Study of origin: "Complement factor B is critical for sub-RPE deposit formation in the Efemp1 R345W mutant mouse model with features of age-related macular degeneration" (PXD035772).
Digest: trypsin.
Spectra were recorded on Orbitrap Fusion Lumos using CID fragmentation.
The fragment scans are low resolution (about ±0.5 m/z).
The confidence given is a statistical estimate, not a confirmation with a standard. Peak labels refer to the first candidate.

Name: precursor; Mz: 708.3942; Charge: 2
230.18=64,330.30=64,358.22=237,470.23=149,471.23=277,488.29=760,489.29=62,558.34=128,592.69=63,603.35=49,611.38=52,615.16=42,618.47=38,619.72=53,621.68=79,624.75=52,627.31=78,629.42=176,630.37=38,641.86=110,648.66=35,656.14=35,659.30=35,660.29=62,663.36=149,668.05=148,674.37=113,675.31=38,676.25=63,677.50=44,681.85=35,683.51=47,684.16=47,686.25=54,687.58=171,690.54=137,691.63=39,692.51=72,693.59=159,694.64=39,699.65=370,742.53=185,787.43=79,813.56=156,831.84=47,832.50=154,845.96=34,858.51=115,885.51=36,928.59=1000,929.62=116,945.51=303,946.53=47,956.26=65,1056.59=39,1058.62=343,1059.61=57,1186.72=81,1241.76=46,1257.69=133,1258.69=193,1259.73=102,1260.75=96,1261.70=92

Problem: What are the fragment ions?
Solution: 488.29 [y4]; 603.35 [y5 +D]; 674.37 [y6 +A]; 787.43 [y7 +L]; 858.51 [y8 +A]; 945.51 [y9 +S]; 1058.62 [y10 +L]; 358.22 [b1 +[TMT6plex]-Q]; 558.34 [b3 +LS]; 629.42 [b4 +A]; 742.53 [b5 +L]; 813.56 [b6 +A]; 928.59 [b7 +D]; 1056.59 [b8 +Q]; 1241.76 [b10 +QG]; 470.23 [y4-H2O]; 611.38 [b4-H2O]; 330.30 [a1]; 471.23 [y4-NH3 or b2]; 699.65 [p-H2O²⁺]; 489.29 [y4+i]; 630.37 [b4+i]; 675.31 [y6+i]; 929.62 [b7+i]; 946.53 [y9+i]; 1059.61 [y10+i]

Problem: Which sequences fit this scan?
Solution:
* [TMT6plex]-QLSALADQQGR, 99%

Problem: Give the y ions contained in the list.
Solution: y4, y5, y6, y7, y8, y9 and y10.